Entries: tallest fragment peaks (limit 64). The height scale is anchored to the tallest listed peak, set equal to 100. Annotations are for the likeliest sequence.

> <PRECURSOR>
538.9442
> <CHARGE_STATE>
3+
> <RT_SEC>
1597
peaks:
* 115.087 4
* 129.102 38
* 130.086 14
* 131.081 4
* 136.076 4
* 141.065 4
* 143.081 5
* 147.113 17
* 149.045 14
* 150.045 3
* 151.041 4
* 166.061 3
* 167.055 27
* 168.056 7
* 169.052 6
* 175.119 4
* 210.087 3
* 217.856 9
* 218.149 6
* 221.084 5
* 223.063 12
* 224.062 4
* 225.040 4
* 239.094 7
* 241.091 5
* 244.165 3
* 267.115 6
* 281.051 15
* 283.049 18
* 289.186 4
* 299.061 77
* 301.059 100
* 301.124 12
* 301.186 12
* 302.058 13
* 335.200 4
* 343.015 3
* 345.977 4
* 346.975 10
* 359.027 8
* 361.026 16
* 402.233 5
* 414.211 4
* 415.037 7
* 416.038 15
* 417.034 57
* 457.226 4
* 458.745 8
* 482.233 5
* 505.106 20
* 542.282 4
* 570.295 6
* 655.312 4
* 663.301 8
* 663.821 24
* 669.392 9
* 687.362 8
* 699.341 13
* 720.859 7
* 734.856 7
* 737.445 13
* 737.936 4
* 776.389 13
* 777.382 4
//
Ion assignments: 129.102 y1-H2O | 130.086 y1-NH3 | 147.113 y1 | 218.149 y2 | 289.186 y3 | 458.745 y8^2+ | 542.282 b9^2+ | 570.295 b5 | 655.312 b11-NH3^2+ | 663.821 b11^2+ | 699.341 b6 | 734.856 b13^2+
Rank 1: QGRLDELRDQDAAK, probability 0.90
Molecular formula: C65H111N23O25
Calculated mass: 1613.8121 Da
Mass error: -0.9 ppm
Share of listed intensity explained: 19%
Protein: Surfeit locus protein 6 (Surf6, P70279)
Location: 241-254
Organism: Mus musculus
Neutral mass: 1613.811 Da
Residues the ladder does not order: Q1-D5, L7-D9, Q10-D11

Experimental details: Derived from Mus musculus. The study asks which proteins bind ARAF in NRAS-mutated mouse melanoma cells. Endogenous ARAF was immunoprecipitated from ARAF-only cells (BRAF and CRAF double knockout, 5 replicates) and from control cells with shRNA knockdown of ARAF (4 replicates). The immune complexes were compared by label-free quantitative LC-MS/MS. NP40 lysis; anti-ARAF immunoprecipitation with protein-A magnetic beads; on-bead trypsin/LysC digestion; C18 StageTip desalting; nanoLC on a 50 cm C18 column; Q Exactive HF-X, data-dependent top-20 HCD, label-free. Proteins were proteolysed with trypsin. The measurements used Q Exactive HF-X as the mass spectrometer and HCD for fragmentation.